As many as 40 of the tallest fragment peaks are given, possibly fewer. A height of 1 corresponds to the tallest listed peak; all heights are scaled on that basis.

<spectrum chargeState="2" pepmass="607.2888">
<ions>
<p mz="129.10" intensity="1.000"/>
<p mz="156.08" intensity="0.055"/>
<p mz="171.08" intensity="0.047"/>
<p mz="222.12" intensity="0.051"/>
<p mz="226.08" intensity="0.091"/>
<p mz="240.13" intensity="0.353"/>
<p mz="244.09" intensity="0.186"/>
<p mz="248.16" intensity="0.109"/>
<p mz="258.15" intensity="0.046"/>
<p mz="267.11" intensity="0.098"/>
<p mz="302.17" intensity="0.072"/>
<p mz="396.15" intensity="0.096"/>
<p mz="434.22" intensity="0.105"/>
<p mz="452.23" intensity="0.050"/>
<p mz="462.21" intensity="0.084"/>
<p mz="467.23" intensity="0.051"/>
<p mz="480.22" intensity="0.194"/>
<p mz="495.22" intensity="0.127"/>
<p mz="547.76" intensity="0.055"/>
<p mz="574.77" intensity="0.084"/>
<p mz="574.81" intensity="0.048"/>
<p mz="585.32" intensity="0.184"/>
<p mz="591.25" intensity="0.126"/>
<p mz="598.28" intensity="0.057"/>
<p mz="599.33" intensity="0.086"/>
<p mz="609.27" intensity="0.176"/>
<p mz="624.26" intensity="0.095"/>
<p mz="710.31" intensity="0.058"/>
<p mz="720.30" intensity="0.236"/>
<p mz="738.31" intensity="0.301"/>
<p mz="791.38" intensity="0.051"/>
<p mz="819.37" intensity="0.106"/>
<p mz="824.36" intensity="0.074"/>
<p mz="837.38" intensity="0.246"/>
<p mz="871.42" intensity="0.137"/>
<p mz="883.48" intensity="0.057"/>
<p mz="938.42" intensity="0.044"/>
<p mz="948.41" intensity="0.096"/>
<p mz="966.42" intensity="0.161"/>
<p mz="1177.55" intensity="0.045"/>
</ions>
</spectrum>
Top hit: ENVHEEVEKT
Confidence: almost certain, 99%
Other candidates: none in contention
Modified residues: none
Molecular formula: C50H80N14O21
Monoisotopic mass: 1212.5622 Da
Precursor mass error: +0.7 ppm
Intensity explained: 61%
Cleavages seen: 8 of 9
Residues whose order the peaks leave open: E1-N2
Fragment assignments:
248.16 → y2
871.42 → y7
244.09 → b2
480.22 → b4
609.27 → b5
738.31 → b6
837.38 → b7
966.42 → b8
547.76 → b9^2
226.08 → b2-H2O
462.21 → b4-H2O
591.25 → b5-H2O
720.30 → b6-H2O
819.37 → b7-H2O
948.41 → b8-H2O
452.23 → a4
710.31 → a6
938.42 → a8
598.28 → p-H2O^2
240.13 → int EK-H2O
258.15 → int EK
267.11 → int HE
396.15 → int HEE
495.22 → int VHEE

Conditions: The analysed material came from Caenorhabditis elegans. Experimental condition: strain: syp-4::ha(ie29); gfp::cosa-1(meIs8); genotype: HA-tagged SYP-4, GFP-tagged COSA-1; material: meiotic nuclei from germline; time: young adult (48 hours after L1); medium: peptone-enriched nematode growth medium with E. coli OP50; treatment: bait: anti-HA antibody (SYP-4::HA); extract: anti-HA immunoprecipitation, in-gel digestion. The proteins were cleaved with chymotrypsin.